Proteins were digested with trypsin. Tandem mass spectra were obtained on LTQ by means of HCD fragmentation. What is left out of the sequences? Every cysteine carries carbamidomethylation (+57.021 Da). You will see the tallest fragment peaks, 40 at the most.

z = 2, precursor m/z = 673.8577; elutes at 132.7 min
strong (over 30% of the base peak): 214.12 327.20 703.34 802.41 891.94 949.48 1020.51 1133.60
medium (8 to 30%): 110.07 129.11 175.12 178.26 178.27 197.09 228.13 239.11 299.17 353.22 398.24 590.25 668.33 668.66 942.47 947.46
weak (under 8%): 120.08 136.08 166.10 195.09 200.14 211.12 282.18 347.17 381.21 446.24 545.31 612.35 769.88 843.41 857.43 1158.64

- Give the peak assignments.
  immonium F 120.08, y1 175.12, b2-NH3 197.09, internal NL-CO 200.14, b2 214.12, internal NL 228.13, internal NLA 299.17, b3 327.20, y3 347.17, b4-NH3 381.21, b4 398.24, internal NLAF 446.24, b5 545.31, y5 590.25, y6 703.34, y7 802.41, y8 949.48, y9 1020.51, y10 1133.60

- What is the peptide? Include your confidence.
    VNLAFVINEGDR, 0.99

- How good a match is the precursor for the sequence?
  The expected m/z is 673.8568, making the error +1.4 ppm.

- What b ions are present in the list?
  b2, b3, b4 and b5.